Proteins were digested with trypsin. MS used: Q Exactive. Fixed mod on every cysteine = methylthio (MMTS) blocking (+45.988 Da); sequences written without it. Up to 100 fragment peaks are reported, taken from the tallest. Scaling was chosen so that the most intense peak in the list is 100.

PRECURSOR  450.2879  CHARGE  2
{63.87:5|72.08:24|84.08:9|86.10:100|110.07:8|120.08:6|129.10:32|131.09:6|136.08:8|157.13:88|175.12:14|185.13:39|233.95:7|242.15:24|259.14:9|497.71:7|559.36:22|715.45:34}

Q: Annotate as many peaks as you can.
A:
72.08 → imm(V)
86.10 → imm(L/I)
157.13 → a2+
175.12 → y1+
185.13 → b2+
242.15 → b3+
259.14 → y2-NH3+
559.36 → y5+
715.45 → y7+

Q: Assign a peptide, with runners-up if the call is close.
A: ALGVGLITR
Estimated confidence: 98%

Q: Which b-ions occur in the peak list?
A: b2 and b3.

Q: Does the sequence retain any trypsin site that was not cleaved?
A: Missed cleavages: none.

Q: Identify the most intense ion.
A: For m/z 86.10, the assignment is imm(L/I): the immonium ion of leucine or isoleucine.